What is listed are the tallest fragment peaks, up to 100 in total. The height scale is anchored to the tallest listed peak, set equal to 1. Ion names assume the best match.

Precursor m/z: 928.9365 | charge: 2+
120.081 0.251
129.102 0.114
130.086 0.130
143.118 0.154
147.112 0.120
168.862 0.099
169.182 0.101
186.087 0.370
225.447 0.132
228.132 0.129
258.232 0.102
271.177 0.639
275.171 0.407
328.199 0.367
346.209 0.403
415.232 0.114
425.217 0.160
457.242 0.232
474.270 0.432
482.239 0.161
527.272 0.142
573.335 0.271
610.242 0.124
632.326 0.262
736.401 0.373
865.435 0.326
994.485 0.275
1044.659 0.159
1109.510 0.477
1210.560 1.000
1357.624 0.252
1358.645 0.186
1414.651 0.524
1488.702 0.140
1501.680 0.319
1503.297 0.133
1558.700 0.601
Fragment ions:
- 120.081: imm. F
- 129.102: y1-H2O+
- 130.086: y1-NH3+
- 147.112: y1+
- 186.087: b3+
- 228.132: internal VQ
- 275.171: y3+
- 328.199: y4-H2O+
- 346.209: y4+
- 425.217: b6-H2O+
- 457.242: y5-NH3+
- 474.270: y5+
- 482.239: b7-H2O+
- 573.335: y6+
- 736.401: y7+
- 865.435: y8+
- 994.485: y9+
- 1109.510: y10+
- 1210.560: y11+
- 1357.624: y12+
- 1414.651: y13+
- 1501.680: y14+
- 1558.700: y15+
Proposed sequence: GAGLGSGFTDEEYVQAGAK - toss-up or GAGIGSGFTDEEYVQAGAK - toss-up
Mass alone cannot separate the I and L versions.
Measured neutral mass: 1855.858 Da

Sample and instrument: Proteins were proteolysed with trypsin. The instrument in this experiment was Q Exactive HF; ions were fragmented by HCD.